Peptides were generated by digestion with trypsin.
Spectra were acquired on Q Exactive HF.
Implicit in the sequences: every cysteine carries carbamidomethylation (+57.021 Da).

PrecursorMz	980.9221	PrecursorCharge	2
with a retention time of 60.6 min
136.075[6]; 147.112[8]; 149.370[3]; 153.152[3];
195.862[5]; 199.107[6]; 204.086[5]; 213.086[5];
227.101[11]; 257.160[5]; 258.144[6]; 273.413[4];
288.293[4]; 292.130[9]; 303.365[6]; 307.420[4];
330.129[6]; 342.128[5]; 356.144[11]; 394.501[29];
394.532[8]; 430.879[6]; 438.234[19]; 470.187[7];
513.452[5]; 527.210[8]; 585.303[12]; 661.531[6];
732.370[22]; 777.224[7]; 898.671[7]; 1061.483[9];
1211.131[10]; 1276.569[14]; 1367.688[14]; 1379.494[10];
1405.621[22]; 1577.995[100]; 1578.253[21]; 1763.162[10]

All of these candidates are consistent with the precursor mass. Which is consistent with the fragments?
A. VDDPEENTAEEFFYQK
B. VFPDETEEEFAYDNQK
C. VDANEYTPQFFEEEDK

Answer: A

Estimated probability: 0.99
Fragment ions:
  136.075 Imm-Y
  147.112 y1
  257.160 y2-H2O
  258.144 y2-NH3
  330.129 b3
  342.128 DPE internal
  356.144 PEE internal
  438.234 y3
  470.187 PEEN internal
  585.303 y4
  732.370 y5
  1061.483 y8
  1276.569 y10
  1405.621 y11